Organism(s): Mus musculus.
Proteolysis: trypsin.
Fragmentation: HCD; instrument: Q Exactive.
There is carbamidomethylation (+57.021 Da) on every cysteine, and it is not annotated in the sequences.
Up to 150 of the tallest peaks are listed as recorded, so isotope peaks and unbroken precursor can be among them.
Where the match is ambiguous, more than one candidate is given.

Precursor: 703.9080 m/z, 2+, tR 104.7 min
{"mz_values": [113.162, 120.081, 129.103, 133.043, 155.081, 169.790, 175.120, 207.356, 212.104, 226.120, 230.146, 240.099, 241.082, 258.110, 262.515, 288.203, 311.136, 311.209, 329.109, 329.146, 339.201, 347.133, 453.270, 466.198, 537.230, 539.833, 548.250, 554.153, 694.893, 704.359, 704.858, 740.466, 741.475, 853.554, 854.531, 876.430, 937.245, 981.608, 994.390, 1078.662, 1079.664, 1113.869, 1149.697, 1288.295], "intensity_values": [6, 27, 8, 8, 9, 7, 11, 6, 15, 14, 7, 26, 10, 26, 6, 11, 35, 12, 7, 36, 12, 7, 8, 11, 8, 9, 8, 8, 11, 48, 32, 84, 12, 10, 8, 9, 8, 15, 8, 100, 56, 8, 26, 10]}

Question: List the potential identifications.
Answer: {"QEAPGALPLLEIR": "firm"}

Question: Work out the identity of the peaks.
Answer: 175.120 -> y1 +R, 288.203 -> y2 +I, 740.466 -> y6, 853.554 -> y7 +L, 981.608 -> y9 +GA, 1078.662 -> y10 +P, 539.833 -> y10++, 1149.697 -> y11 +A, 258.110 -> b2 +QE, 329.146 -> b3 +A, 240.099 -> b2-H2O, 241.082 -> b2-NH3, 311.136 -> b3-H2O, 466.198 -> b5-NH3, 537.230 -> b6-NH3, 694.893 -> parent-H2O++, 155.081 -> int PG, 226.120 -> int APG, 339.201 -> int PGAL, 453.270 -> int PLLE, 741.475 -> y6 isotope, 1079.664 -> y10 isotope